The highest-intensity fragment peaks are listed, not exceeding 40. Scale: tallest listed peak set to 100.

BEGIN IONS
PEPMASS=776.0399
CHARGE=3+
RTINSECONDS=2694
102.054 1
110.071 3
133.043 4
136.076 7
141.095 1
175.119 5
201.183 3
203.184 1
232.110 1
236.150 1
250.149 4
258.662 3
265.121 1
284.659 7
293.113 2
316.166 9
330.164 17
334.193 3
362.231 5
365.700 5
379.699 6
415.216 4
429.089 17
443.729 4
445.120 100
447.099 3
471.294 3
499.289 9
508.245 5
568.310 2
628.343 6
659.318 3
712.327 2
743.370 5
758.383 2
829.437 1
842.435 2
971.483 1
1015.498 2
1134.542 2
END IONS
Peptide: (itraq8)-GHC(cam)VAGEIYEVDEQM(ox)LR
Match probability: 0.99
Calculated monoisotopic mass: 2325.1036 Da
Bonds covered: 8 of 16
From protein: Gamma-glutamylaminecyclotransferase (Ggact, Q4KM86)
Residues: 60-76
Order taken from the database: I8-L16
Labelled peaks: immonium E 102.05, immonium H 110.07, immonium C(cam) 133.04, immonium Y 136.08, y1 175.12, b2++ 250.15, b3++ 330.16, b1 362.23, b4++ 379.70, b5++ 415.22, b6++ 443.73, a2 471.29, b2 499.29, b7++ 508.25, y5-CH4SO 628.34, b3 659.32, y11-NH3++ 712.33, y6-CH4SO 743.37, b4 758.38, b5 829.44, y7-CH4SO 842.44, y8-CH4SO 971.48, b7 1015.50, y9-CH4SO 1134.54

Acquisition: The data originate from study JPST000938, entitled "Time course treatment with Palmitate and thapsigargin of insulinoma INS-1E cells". Sample organism: Rattus rattus. Sample conditions: material: INS-1E insulinoma cells; strain: INS-1E. The peptides come from proteins digested with trypsin. Fragment spectra were generated by HCD and measured on LTQ Orbitrap Velos.